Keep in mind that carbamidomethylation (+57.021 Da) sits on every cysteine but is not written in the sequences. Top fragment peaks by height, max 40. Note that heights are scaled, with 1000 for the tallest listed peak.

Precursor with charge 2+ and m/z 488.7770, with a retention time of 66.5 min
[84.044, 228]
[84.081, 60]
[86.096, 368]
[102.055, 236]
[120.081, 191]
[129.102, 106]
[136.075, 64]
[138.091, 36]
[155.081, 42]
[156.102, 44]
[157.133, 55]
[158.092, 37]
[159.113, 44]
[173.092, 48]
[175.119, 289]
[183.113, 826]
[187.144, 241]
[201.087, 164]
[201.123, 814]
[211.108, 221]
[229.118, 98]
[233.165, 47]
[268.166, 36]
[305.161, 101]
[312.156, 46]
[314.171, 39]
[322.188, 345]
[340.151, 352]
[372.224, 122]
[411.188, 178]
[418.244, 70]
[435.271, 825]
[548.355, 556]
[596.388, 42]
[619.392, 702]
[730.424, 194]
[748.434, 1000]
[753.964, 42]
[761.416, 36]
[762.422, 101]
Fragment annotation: 175.119 -> y1 +R, 322.188 -> y2 +F, 435.271 -> y3 +L, 548.355 -> y4 +I, 619.392 -> y5 +A, 748.434 -> y6 +E, 229.118 -> b2 +EV, 158.092 -> y1-NH3, 305.161 -> y2-NH3, 418.244 -> y3-NH3, 730.424 -> y6-H2O, 211.108 -> b2-H2O, 340.151 -> b3-H2O, 411.188 -> b4-H2O, 102.055 -> a1, 201.123 -> a2, 173.092 -> int. EA-CO, 201.087 -> int. EA, 314.171 -> int. EAI, 84.044 -> E-H2O immonium, 86.096 -> L/I immonium, 120.081 -> F immonium
Leading candidate: EVEAILFR (firm)
Modifications: none
Chemical formula: C45H73N11O13
Calculated monoisotopic mass: 975.5389 Da
Precursor error: +0.5 ppm
Intensity explained: 78%
Bonds covered: 6 of 7
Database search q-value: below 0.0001
From protein: Pentatricopeptide repeat-containing protein (KIW84_041768, A0A9D5APR3)
Location: 507-514
Protein's organism: Pisum sativum
Observed mass: 975.539 Da
Order taken from the database: E1-V2

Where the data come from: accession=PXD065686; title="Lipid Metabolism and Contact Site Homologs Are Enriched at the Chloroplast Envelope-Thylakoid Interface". Sample species: Lathyrus oleraceus. Conditions of this sample: material: chloroplast membrane fraction; extract: sucrose gradient membrane fraction, in-gel tryptic digest. enzyme=trypsin. The instrument in this experiment was Orbitrap Eclipse.